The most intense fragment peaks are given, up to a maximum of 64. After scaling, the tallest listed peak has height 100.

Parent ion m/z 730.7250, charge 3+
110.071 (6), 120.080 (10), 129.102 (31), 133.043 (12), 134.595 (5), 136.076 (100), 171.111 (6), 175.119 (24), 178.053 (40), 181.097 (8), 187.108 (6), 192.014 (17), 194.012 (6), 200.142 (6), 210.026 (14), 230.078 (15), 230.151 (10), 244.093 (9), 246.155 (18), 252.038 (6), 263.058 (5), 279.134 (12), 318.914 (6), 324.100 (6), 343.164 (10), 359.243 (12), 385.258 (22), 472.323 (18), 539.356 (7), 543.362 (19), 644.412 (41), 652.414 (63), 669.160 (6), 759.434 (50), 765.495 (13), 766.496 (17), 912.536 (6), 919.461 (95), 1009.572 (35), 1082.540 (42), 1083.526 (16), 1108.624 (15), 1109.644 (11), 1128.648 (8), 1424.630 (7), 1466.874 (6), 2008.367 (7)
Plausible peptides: {"KTPVLQVGADVYC(cam)DTALIAR": "very high, 99%"}
Mods: carbamidomethylation on C13
Calculated monoisotopic mass: 2189.1514 Da
Mass error: +0.8 ppm
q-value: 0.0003
Neutral mass: 2189.153 Da
Peak identities:
110.071 6 n/a
120.080 10 n/a
129.102 31 n/a
133.043 12 Imm-C(cam)
134.595 5 n/a
136.076 100 Imm-Y
171.111 6 n/a
175.119 24 y1
178.053 40 n/a
181.097 8 n/a
187.108 6 n/a
192.014 17 n/a
194.012 6 n/a
200.142 6 n/a
210.026 14 n/a
230.078 15 n/a
230.151 10 b2
244.093 9 int. GAD
246.155 18 y2
252.038 6 n/a
263.058 5 n/a
279.134 12 n/a
318.914 6 n/a
324.100 6 int. YC(cam)
343.164 10 int. VGAD
359.243 12 y3
385.258 22 n/a
472.323 18 y4
539.356 7 b5
543.362 19 y5
644.412 41 y6
652.414 63 n/a
669.160 6 n/a
759.434 50 y7
765.495 13 n/a
766.496 17 b7
912.536 6 n/a
919.461 95 y8
1009.572 35 b10
1082.540 42 y9
1083.526 16 n/a
1108.624 15 b11
1109.644 11 n/a
1128.648 8 n/a
1424.630 7 n/a
1466.874 6 n/a
2008.367 7 n/a

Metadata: The digest was prepared with trypsin. MS used: Orbitrap Fusion. Processing: isotope clusters collapsed and converted to charge 1; other peaks left as measured.